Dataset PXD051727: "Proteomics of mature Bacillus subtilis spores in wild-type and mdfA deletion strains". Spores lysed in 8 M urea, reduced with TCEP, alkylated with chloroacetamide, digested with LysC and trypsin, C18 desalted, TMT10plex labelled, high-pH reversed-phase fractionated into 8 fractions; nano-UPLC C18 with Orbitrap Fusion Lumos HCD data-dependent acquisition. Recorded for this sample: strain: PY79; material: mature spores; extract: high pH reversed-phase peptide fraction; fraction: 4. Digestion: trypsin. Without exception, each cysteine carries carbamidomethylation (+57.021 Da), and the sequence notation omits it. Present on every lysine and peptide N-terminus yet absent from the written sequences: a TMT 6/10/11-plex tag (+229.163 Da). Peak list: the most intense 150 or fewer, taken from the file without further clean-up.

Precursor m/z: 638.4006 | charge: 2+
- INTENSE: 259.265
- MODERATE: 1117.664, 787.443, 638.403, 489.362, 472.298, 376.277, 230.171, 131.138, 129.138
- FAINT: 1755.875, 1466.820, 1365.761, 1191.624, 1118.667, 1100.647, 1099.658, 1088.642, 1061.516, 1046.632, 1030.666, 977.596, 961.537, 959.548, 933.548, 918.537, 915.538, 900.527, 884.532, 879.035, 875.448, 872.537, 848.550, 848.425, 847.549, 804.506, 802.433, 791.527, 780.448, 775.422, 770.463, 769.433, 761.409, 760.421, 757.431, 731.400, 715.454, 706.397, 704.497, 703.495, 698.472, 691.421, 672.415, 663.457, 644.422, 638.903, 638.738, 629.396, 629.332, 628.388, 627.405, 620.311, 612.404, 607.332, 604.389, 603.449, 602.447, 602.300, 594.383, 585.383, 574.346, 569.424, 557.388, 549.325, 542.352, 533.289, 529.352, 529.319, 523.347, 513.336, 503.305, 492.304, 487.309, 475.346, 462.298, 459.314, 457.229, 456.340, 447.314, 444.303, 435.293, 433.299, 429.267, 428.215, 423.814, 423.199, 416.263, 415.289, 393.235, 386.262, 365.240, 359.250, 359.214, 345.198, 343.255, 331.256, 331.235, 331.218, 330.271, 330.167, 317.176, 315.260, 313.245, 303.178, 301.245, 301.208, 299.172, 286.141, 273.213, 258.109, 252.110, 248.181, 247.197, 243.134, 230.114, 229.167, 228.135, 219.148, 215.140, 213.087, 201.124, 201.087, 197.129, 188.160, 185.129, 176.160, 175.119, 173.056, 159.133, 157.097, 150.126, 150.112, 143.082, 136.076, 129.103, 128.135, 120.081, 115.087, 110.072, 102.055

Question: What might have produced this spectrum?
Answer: IELSDLK
Certainty: 90%
Alternatives: LELSDLK [5%]

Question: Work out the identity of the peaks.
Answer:
ion	m/z
y1	376.277
y2	489.362
y3	604.389
y4	691.421
y5	804.506
y6	933.548
b1	343.255
b2	472.298
b3	585.383
b4	672.415
b5	787.443
b6	900.527
y1-17	359.250
y6-18	915.538
b5-18	769.433
a1	315.260
a2	444.303
a3	557.388
a4	644.422
a6	872.537
p-18(2+)	629.396
p(2+)	638.403
internal ELS	330.167
imm. E	102.055
intact tag	230.171
tag reporter	128.135
tag reporter	129.138
tag reporter	131.138
p(2+) isotope	638.903

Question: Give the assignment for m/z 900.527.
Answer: Peak at m/z 900.527, assigned b6: the first 6 residues (IELSDL), charge 1+.